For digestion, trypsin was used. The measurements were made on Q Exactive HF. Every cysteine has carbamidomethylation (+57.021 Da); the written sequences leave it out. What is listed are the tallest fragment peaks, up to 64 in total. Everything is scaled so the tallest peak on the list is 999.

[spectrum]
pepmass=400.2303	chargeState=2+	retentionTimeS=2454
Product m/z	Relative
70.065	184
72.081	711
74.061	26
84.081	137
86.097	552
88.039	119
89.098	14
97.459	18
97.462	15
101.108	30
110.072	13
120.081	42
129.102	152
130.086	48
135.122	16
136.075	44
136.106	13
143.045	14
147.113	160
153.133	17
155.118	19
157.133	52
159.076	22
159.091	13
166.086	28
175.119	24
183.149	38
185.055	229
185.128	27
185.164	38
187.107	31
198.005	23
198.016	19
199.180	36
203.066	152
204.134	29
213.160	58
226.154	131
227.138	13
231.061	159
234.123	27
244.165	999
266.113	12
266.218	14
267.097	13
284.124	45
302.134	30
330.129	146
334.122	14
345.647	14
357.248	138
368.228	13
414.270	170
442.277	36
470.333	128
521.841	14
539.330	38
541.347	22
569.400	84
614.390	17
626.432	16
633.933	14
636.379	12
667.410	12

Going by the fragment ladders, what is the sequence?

Converting the precursor at m/z 400.2303 (2+) to neutral mass gives 798.446 Da.

Beginning at water plus a proton (19.018), read the y ions from the C-terminus:
y1 147.113: +128.095 = K
y2 244.165: +97.052 = P
y3 357.248: +113.083 = L/I
y4 470.333: +113.085 = L/I
y5 569.400: +99.067 = V
Subtract the last y ion from the whole peptide (MH+): 230.05 = possibly D + D

Reading from the N-terminal end, the b series starts at a proton (1.007):
b2 231.061: +230.054 = possibly D + D
b3 330.129: +99.068 = V

What the steps support is [gap 230.054]VLLPK; they leave the rest open. I and L are not distinguished.

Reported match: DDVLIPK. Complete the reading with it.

230.054 = DD (calculated 230.054)
Total: 798.449 Da calculated, 798.446 Da from the precursor.

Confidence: confident
Annotation: 244.165: y2, 72.081: imm V, 86.097: imm L/I, 70.065: imm P, 147.113: y1, 231.061: b2, 129.102: y1-H2O, 203.066: a2, 330.129: b3, 357.248: y3, 84.081: imm K-NH3, 226.154: y2-H2O, 470.333: y4, 88.039: a1, 569.400: y5, 213.160: internal VL, 130.086: y1-NH3, 185.164: internal VL-CO, 302.134: a3, 101.108: imm K, 227.138: y2-NH3